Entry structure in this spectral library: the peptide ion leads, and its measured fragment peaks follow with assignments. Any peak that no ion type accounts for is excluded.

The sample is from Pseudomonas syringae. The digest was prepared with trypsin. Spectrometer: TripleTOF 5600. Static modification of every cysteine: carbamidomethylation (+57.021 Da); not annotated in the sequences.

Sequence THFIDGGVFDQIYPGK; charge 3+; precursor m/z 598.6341
120.080 29 Imm-F
136.074 10 Imm-Y
147.114 8 y1
204.133 15 y2
239.117 14 b2
244.092 16 int DQ
301.185 100 y3
357.175 9 int DQI
386.182 28 b3
391.162 15 int FDQ
464.245 57 y4
499.269 9 b4
577.334 26 y5
614.284 8 b5
643.323 7 a6
671.313 6 b6
688.357 6 y6-NH3
700.338 7 a7
705.388 18 y6
710.323 8 b7-H2O
728.339 85 b7
803.394 8 y7-NH3
809.394 13 b8-H2O
820.422 32 y7
827.412 57 b8
967.487 13 y8
974.481 15 b9
1089.491 15 b10
1217.554 28 b11
1330.639 15 b12
Conf.: high, 99%

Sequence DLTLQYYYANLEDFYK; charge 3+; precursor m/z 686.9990
136.075 61 Imm-Y
187.144 5 int LT-CO
201.124 45 a2
215.141 7 int LT
229.117 26 b2
242.152 11 int LQ
245.078 5 int ED
264.133 5 int QY-CO
292.127 6 int QY
299.139 17 int YY-CO
310.177 17 y2
312.157 19 b3-H2O
327.132 9 int YY
330.164 22 b3
343.198 15 int TLQ
349.151 6 int YAN
405.213 5 int LQY
425.238 15 b4-H2O
443.251 7 b4
455.195 5 int QYY
457.245 17 y3
553.301 4 b5-H2O
571.306 6 b5
572.271 35 y4
683.304 8 y5-H2O
701.310 63 y5
716.358 14 b6-H2O
734.368 28 b6
814.397 41 y6
879.424 14 b7-H2O
897.441 22 b7
911.416 16 y7-NH3
928.440 100 y7
982.438 16 y8-NH3
999.476 64 y8
1042.477 5 b8-H2O
1060.508 8 b8
1145.518 15 y9-NH3
1162.539 44 y9
1245.590 4 b10
1325.598 26 y10
1488.654 10 y11
1598.708 9 y12-H2O
1616.732 5 y12
Conf.: high, 99%

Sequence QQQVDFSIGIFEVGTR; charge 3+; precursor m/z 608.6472
120.080 10 Imm-F
240.095 4 b2-NH3
257.123 3 b2
276.167 3 y2
277.116 5 int FE
333.189 16 y3
368.157 9 b3-NH3
385.179 4 b3
432.252 23 y4
447.227 6 int GIFE
543.283 5 y5-H2O
561.302 26 y5
581.266 8 b5-H2O
582.245 5 b5-NH3
599.280 8 b5
690.358 3 y6-H2O
708.365 100 y6
728.346 4 b6-H2O
746.348 7 b6
815.374 17 b7-H2O
821.459 19 y7
833.378 29 b7
860.456 3 y8-H2O
878.471 83 y8
928.445 4 b8-H2O
946.458 3 b8
991.570 7 y9
1003.489 21 b9
1078.599 3 y10
1116.559 7 b10
Conf.: high, 99%

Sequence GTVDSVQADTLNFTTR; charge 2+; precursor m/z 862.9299
141.065 4 b2-H2O
240.132 4 b3-H2O
259.139 6 y2-NH3
262.120 4 int NF
276.171 4 y2
302.137 8 int VDS
355.168 11 b4-H2O
373.173 7 b4
377.222 18 y3
460.212 10 b5
484.245 6 y8^2+
524.289 14 y4
638.319 18 y5
669.320 14 b7-H2O
751.419 16 y6
852.468 22 y7
967.498 42 y8
1020.526 8 y9-H2O
1038.530 50 y9
1148.591 14 y10-H2O
1166.578 100 y10
1335.669 8 y12-NH3
1348.653 12 b13
1352.654 13 y12
1467.695 8 y13
Conf.: high, 99%

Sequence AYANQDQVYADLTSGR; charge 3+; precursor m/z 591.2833
136.074 73 Imm-Y
207.113 31 a2
232.141 11 y2
235.108 22 b2
244.094 6 int QD
306.149 10 b3
319.168 25 y3
420.222 67 y4
516.285 7 y5-NH3
531.226 10 b5-NH3
533.299 59 y5
548.237 14 b5
646.236 12 b6-NH3
648.324 100 y6
663.278 7 b6
701.346 10 y7-H2O
719.372 98 y7
773.315 17 b7-H2O
774.297 25 b7-NH3
791.345 21 b7
864.413 17 y8-H2O
872.389 6 b8-H2O
873.380 23 b8-NH3
882.424 12 y8
890.393 57 b8
1036.434 7 b9-NH3
1053.472 13 b9
1224.574 10 y11
1239.537 18 b11
Conf.: high, 99%